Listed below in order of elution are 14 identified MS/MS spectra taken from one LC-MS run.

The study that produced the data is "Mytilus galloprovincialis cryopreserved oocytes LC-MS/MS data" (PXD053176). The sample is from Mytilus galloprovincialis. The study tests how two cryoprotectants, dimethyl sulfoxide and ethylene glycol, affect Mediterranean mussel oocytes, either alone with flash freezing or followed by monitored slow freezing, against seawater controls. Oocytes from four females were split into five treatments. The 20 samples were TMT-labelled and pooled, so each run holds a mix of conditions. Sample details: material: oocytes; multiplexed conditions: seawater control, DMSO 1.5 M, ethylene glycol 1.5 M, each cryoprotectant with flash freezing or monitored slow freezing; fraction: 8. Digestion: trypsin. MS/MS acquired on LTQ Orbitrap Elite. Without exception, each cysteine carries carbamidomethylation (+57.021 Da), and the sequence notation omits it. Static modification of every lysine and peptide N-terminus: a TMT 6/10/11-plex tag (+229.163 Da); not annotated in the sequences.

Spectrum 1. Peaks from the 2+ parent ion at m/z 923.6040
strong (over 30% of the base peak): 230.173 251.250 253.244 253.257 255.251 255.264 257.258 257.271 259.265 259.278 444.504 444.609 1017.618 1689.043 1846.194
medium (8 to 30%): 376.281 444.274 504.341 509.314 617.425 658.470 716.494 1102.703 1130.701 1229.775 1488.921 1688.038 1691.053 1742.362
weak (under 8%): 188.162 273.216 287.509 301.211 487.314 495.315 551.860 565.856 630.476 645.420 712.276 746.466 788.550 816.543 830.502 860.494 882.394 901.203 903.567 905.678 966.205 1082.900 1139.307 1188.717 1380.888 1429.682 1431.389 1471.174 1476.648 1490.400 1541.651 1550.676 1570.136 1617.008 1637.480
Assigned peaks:
- y1, 376.281
- y2, 504.341
- y3, 617.425
- y4, 716.494
- y9, 1188.717
- b1, 301.211
- b2, 658.470
- b4, 816.543
- b5, 903.567
- b6, 1017.618
- b6++, 509.314
- b7, 1130.701
- b7++, 565.856
- b8, 1229.775
- y2-NH3, 487.314
- a1, 273.216
- a2, 630.476
- a4, 788.550
- a7, 1102.703
- parent, 1846.194
- whole tag, 230.173
Putative peptide: AKGTSNIVLQK (0.90)

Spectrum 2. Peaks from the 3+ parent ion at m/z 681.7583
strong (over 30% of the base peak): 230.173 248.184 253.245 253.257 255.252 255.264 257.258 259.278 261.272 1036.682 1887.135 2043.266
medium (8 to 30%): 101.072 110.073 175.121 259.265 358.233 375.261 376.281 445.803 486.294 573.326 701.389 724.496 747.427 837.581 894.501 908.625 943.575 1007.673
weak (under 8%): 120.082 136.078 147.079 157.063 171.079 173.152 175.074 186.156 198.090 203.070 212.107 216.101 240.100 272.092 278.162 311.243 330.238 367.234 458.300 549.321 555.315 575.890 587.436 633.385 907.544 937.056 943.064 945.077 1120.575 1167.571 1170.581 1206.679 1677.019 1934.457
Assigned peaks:
- y1, 376.281
- y3, 633.385
- y4, 747.427
- y5, 894.501
- y8, 1206.679
- b1, 587.436
- b2, 724.496
- b3, 837.581
- b4, 908.625
- b5, 1036.682
- parent, 2043.266
- immonium Q, 101.072
- immonium H, 110.073
- immonium F, 120.082
- whole tag, 230.173
Putative peptide: KHLAQIFNEQK (0.90)

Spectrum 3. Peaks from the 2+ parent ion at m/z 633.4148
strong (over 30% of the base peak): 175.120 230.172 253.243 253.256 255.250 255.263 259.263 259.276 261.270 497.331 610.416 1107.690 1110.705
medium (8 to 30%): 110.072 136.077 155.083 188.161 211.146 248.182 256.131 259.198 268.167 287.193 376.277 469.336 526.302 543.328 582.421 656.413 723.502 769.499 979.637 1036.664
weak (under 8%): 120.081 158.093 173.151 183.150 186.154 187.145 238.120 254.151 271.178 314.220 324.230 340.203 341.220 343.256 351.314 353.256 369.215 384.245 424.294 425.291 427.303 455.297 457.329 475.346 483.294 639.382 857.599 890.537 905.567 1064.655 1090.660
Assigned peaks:
- y1, 175.120
- y5, 543.328
- y6, 656.413
- y7, 769.499
- y9, 979.637
- b1, 287.193
- b2, 384.245
- b3, 497.331
- b4, 610.416
- b5, 723.502
- y1-NH3, 158.093
- y2-NH3, 271.178
- y5-NH3, 526.302
- y6-NH3, 639.382
- a1, 259.198
- a3, 469.336
- a4, 582.421
- internal PGT-H2O, 238.120
- internal PGT, 256.131
- internal IPG, 268.167
- internal PLI, 324.230
- internal IPGT, 369.215
- whole tag, 230.172
Putative peptide: GPLIIPGTLR (0.99)

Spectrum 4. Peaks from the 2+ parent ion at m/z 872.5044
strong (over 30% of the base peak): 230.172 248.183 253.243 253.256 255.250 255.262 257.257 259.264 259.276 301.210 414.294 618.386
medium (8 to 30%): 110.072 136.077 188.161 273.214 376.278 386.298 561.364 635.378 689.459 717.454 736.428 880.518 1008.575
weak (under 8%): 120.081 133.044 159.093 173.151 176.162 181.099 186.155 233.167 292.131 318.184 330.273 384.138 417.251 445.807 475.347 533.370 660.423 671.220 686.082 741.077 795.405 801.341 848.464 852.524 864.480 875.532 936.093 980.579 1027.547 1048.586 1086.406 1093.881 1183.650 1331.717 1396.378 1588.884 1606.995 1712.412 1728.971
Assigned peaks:
- y1, 376.278
- y2, 475.347
- y3, 635.378
- y4, 736.428
- y5, 864.480
- y6, 1027.547
- y8, 1183.650
- b1, 301.210
- b2, 414.294
- b3, 561.364
- b4, 618.386
- b5, 717.454
- b6, 880.518
- b7, 1008.575
- a1, 273.214
- a2, 386.298
- a3, 533.370
- a5, 689.459
- a6, 852.524
- a7, 980.579
- internal LFG, 318.184
- internal LFGV, 417.251
- immonium F, 120.081
- immonium C(cam), 133.044
- immonium Y, 136.077
- whole tag, 230.172
Putative peptide: ALFGVYQTCVK (0.99)

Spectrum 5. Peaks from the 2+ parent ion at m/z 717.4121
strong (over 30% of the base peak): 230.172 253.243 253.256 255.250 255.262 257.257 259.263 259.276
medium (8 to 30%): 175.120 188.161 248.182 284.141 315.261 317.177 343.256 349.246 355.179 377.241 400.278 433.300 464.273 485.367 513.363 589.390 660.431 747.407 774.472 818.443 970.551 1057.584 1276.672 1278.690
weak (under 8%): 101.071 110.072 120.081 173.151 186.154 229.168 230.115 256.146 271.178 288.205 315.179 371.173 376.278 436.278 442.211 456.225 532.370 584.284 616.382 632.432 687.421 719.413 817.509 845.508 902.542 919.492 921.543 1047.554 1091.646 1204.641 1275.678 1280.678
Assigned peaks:
- y1, 175.120
- y2, 288.205
- y5, 616.382
- y6, 687.421
- y8, 970.551
- y9, 1057.584
- b1, 377.241
- b2, 464.273
- b4, 747.407
- b5, 818.443
- b6, 919.492
- b7, 1047.554
- y2-NH3, 271.178
- a1, 349.246
- a2, 436.278
- a4, 719.413
- immonium Q, 101.071
- immonium F, 120.081
- whole tag, 230.172
Putative peptide: FSPWATQVIR (0.90)

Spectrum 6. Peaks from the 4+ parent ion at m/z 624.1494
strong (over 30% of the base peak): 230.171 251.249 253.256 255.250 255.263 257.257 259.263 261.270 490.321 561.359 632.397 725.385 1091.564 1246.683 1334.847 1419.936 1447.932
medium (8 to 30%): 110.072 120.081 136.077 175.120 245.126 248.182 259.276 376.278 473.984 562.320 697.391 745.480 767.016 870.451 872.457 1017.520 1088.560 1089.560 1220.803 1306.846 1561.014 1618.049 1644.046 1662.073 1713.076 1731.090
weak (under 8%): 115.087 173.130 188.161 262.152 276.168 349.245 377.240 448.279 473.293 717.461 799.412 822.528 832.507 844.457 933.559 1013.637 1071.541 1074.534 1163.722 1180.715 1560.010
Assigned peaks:
- y1, 376.278
- y2, 490.321
- y3, 561.359
- y4, 632.397
- y5, 745.480
- y6, 832.507
- y7, 933.559
- b4, 1220.803
- b5, 1334.847
- b6, 1447.932
- b7, 1561.014
- b8, 1662.073
- y2-NH3, 473.293
- b8-H2O, 1644.046
- b8-H2O++, 822.528
- b9-H2O, 1731.090
- a5, 1306.846
- a6, 1419.936
- immonium F, 120.081
- whole tag, 230.171
Putative peptide: KKFENLLTSLAANK (0.99)
Likely interfering peptide: FANYFLSR/2 at m/z 623.85, with y1 175.120, y2 262.152, b2 448.279, b3 562.320, b4 725.385, y6 799.412, y7 870.451, b5 872.457

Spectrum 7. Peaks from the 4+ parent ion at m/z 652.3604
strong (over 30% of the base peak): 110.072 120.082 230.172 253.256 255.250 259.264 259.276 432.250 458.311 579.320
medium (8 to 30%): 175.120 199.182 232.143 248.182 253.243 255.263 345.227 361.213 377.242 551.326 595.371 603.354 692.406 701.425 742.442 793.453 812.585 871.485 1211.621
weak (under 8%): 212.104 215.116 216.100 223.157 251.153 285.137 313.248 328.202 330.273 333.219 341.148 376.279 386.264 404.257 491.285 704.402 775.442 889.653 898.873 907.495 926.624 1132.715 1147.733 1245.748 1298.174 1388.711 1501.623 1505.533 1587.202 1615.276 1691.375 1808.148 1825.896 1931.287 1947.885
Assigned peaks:
- y1, 175.120
- y2, 232.143
- y3, 345.227
- y4, 458.311
- y5, 595.371
- y6, 742.442
- y7, 871.485
- y10, 1211.621
- b1, 361.213
- b2, 432.250
- b3, 579.320
- b4, 692.406
- b5, 793.453
- b6, 907.495
- y2-NH3, 215.116
- y3-NH3, 328.202
- b5-H2O, 775.442
- a1, 333.219
- a2, 404.257
- a3, 551.326
- internal PN, 212.104
- internal TN, 216.100
- internal HL-CO, 223.157
- internal HL, 251.153
- internal FH, 285.137
- internal PNE, 341.148
- internal NMK, 603.354
- internal TNMK, 704.402
- immonium H, 110.072
- immonium F, 120.082
- whole tag, 230.172
Putative peptide: MAFLTNMKPNEEFHLIGR (0.99)

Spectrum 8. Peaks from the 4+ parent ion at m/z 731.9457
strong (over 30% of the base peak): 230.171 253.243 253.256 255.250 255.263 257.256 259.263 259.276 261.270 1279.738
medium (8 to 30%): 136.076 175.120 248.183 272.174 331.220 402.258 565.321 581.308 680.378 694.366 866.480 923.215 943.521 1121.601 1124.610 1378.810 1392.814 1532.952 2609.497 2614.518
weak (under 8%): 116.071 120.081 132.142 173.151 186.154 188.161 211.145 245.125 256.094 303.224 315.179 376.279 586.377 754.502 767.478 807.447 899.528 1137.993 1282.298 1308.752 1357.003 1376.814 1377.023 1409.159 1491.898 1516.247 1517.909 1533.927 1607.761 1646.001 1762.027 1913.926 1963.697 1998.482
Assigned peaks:
- y1, 175.120
- y5, 581.308
- y6, 680.378
- y8, 866.480
- y12, 1532.952
- b1, 331.220
- b2, 402.258
- b3, 565.321
- b4, 694.366
- b5, 807.447
- b7, 1279.738
- b8, 1392.814
- y2-NH3, 245.125
- a1, 303.224
- internal LKD, 586.377
- immonium Y, 136.076
- whole tag, 230.171
Putative peptide: TAYELKDIPLVKSVVGVYSR (0.99)

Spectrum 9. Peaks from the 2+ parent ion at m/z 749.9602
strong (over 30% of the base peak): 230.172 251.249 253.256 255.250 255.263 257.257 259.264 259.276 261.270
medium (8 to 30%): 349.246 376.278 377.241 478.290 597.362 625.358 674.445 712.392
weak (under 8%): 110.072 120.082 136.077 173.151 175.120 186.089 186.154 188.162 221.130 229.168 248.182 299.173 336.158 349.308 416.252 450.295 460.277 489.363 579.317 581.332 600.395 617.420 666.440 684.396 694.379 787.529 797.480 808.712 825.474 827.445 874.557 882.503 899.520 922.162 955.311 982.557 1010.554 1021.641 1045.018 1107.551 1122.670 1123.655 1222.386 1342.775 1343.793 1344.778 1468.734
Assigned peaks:
- y1, 376.278
- y2, 489.363
- y3, 617.420
- y4, 674.445
- y5, 787.529
- y6, 874.557
- y7, 1021.641
- y8, 1122.670
- b1, 377.241
- b2, 478.290
- b3, 625.358
- b4, 712.392
- b5, 825.474
- b6, 882.503
- b7, 1010.554
- y3-NH3, 600.395
- b2-H2O, 460.277
- b4-H2O, 694.379
- a1, 349.246
- a2, 450.295
- a3, 597.362
- a4, 684.396
- a5, 797.480
- a7, 982.557
- internal LGQ, 299.173
- internal TFS, 336.158
- immonium F, 120.082
- whole tag, 230.172
Putative peptide: FTFSLGQLK (0.99)

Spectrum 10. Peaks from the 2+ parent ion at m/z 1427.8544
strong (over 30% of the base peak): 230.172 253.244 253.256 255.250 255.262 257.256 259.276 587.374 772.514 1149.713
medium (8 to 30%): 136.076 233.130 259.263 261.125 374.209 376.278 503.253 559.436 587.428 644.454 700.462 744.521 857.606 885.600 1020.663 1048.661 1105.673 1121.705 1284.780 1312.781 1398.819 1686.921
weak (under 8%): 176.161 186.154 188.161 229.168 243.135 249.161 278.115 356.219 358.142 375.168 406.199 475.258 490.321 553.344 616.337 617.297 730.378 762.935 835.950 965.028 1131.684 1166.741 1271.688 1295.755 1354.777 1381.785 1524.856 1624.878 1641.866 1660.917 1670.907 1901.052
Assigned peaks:
- y1, 376.278
- y2, 490.321
- y3, 587.374
- y4, 700.462
- b1, 587.428
- b2, 644.454
- b3, 772.514
- b4, 885.600
- b5, 1048.661
- b6, 1149.713
- b7, 1312.781
- b10, 1686.921
- b12++, 965.028
- b7-NH3, 1295.755
- a1, 559.436
- a3, 744.521
- a4, 857.606
- a5, 1020.663
- a7, 1284.780
- internal IEI, 356.219
- internal PYI, 374.209
- internal YNP, 375.168
- internal YIE, 406.199
- internal PYIE, 503.253
- internal PYIEI, 616.337
- immonium Y, 136.076
- whole tag, 230.172
Putative peptide: KGQLYTYNPYIEIIIPNK (0.99)

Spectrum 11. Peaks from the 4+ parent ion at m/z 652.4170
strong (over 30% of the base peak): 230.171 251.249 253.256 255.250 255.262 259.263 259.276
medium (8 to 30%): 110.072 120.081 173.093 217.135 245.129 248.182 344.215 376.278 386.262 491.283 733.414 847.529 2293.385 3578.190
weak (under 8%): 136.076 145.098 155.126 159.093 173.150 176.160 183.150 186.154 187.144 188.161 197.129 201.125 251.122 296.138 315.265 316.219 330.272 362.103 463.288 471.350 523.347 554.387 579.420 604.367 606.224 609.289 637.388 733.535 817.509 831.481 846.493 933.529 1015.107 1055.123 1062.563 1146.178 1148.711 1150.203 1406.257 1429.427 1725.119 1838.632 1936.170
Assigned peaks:
- y1, 376.278
- y2, 733.535
- b1, 344.215
- b2, 491.283
- b3, 604.367
- b4, 733.414
- b5, 846.493
- b6, 933.529
- b7, 1062.563
- b10++, 831.481
- a1, 316.219
- a2, 463.288
- immonium F, 120.081
- whole tag, 230.171
Putative peptide: NFLELSELKEVLKK (0.90)

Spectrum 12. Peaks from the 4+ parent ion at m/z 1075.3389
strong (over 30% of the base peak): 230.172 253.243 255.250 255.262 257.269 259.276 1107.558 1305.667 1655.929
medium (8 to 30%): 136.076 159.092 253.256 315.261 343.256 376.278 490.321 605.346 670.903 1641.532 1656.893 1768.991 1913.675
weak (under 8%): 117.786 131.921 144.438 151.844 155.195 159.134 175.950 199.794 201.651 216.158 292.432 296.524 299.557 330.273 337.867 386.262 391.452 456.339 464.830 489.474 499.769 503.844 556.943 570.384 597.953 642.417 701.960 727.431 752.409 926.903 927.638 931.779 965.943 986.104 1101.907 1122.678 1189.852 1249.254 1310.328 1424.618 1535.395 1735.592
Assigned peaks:
- y1, 376.278
- y2, 490.321
- y3, 605.346
- y4, 752.409
- y7, 1107.558
- y9, 1305.667
- b1, 343.256
- b2, 456.339
- b3, 570.384
- b4, 927.638
- b8++, 670.903
- b10, 1655.929
- b11, 1768.991
- b5-H2O++, 503.844
- a1, 315.261
- internal IGNK, 642.417
- immonium Y, 136.076
- immonium W, 159.092
- whole tag, 230.172
Putative peptide: LINKPSNDWEIYYWAIGNKPTPEEFDNK (0.90)

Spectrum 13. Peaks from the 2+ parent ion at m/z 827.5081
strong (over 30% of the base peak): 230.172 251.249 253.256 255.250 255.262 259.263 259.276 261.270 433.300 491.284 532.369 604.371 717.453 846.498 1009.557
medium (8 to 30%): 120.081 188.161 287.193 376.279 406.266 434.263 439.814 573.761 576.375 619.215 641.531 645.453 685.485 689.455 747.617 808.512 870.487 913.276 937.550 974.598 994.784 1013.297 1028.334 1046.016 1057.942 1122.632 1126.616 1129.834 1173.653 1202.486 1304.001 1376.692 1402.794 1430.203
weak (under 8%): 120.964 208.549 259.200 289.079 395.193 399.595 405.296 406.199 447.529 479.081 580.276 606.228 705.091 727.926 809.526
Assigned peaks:
- y1, 376.279
- y2, 433.300
- y3, 532.369
- y4, 645.453
- y5, 808.512
- b1, 287.193
- b2, 434.263
- b3, 491.284
- b4, 604.371
- b5, 717.453
- b6, 846.498
- b7, 1009.557
- a1, 259.200
- a2, 406.266
- a4, 576.375
- a5, 689.455
- internal LEY, 406.199
- immonium F, 120.081
- whole tag, 230.172
Putative peptide: GFGLLEYIVGK (0.99)

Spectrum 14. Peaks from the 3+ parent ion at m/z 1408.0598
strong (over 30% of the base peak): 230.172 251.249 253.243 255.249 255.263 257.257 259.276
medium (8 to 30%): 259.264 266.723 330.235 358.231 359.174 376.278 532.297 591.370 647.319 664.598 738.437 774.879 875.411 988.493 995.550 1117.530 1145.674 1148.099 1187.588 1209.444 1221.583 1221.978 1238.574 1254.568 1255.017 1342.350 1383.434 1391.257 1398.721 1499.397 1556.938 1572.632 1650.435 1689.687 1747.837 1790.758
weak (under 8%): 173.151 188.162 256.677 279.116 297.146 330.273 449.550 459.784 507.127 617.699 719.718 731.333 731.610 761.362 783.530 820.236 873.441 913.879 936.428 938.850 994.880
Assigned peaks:
- y1, 376.278
- y3, 591.370
- y4, 738.437
- y6, 995.550
- b1, 358.231
- b3, 532.297
- b4, 647.319
- b5, 761.362
- b6, 875.411
- b7, 988.493
- b8, 1117.530
- b16++, 1148.099
- y8-NH3, 1221.583
- a1, 330.235
- whole tag, 230.172
Putative peptide: QSSDNNIESKPFNFLDLFMNLANEQEFSQK (0.90)